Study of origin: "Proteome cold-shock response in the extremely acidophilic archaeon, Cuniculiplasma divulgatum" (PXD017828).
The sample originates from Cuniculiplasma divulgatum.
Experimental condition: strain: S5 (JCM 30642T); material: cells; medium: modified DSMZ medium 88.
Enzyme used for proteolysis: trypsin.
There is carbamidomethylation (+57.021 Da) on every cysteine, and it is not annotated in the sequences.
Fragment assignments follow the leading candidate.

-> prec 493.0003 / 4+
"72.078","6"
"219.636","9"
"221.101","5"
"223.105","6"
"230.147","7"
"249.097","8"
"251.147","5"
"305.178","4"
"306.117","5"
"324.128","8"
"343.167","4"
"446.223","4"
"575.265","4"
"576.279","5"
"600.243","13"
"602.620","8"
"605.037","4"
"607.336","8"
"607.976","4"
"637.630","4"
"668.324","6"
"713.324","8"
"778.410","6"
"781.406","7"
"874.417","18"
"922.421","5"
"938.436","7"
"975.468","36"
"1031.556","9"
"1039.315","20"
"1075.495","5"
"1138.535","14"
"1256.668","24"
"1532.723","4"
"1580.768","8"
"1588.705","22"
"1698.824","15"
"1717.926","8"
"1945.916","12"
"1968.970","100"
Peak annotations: 1968.970 (precursor), 1256.668 (y10), 600.243 (b5), 219.636 (y3^2), 1031.556 (y8), 713.324 (b6), 324.128 (internal EHG), 938.436 (b8), 781.406 (y6), 668.324 (y5), 778.410 (y13^2), 306.117 (internal EHG-18), 1075.495 (b9), 607.976 (y15^3)
Peptide candidates:
- FEHGEIPQHIIDDYKK | 0.99
Modified residues: none
Precursor error: -1.0 ppm
Share of listed intensity explained: 46%
Bond coverage: 9 of 15
Species: Cuniculiplasma divulgatum
Termini: one end was not made by the enzyme